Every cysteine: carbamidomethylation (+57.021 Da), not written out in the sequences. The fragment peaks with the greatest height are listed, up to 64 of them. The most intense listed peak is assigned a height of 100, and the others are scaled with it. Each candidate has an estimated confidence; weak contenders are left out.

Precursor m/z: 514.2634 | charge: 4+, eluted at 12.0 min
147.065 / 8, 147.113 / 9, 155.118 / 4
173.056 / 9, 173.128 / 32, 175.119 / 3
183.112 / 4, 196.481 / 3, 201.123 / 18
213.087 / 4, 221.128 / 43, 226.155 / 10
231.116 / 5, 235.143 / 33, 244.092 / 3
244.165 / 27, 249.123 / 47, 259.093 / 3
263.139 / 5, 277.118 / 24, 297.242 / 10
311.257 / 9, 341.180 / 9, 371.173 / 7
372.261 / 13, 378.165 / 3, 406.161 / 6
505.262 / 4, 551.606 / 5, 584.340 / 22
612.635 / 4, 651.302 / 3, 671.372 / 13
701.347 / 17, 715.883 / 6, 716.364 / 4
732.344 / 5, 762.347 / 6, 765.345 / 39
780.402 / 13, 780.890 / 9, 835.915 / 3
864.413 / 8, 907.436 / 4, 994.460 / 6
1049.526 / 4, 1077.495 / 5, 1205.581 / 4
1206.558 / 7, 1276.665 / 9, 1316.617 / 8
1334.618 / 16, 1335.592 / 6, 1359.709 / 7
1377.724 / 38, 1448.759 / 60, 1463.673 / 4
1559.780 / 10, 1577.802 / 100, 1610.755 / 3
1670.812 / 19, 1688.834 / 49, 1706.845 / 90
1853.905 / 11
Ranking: {"VTFEEATARPSGHSPDKPK": 0.99}
Chemical formula: C89H140N26O30
Calculated monoisotopic mass: 2053.0229 Da
Mass error: +0.8 ppm
Taxon: Sordaria macrospora
Measured neutral mass: 2053.024 Da
Peak assignments:
147.11: y(1)
244.17: y(2)
372.26: y(3)
584.34: y(5)
671.37: y(6)
1276.67: y(12)
1377.72: y(13)
1448.76: y(14)
1577.80: y(15)
1706.85: y(16)
1853.91: y(17)
201.12: b(2)
226.16: y(2)-H2O
235.14: y(4)-H2O++
1359.71: y(13)-H2O
715.88: y(14)-H2O++
716.36: y(14)-NH3++
1559.78: y(15)-H2O
780.40: y(15)-H2O++
780.89: y(15)-NH3++
1688.83: y(16)-H2O
183.11: b(2)-H2O
173.13: a(2)
213.09: internal-PD
221.13: internal-TF-CO
249.12: internal-TF
259.09: internal-EE
277.12: internal-FE
341.18: internal-PDK
378.17: internal-TFE
406.16: internal-FEE

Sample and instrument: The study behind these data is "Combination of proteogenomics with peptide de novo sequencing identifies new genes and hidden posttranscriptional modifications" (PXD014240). The sample was sourced from Sordaria macrospora. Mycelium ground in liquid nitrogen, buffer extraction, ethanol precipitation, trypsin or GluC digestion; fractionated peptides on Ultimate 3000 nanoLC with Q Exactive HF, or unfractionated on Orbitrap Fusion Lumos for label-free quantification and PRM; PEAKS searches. Experimental condition: strain: R19027 (wild type); genotype: wild type; genome: PRJNA391581; material: mycelium; time: 7 days; medium: BMM liquid medium; method: trypsin digestion, pH 8. The digest was prepared with trypsin.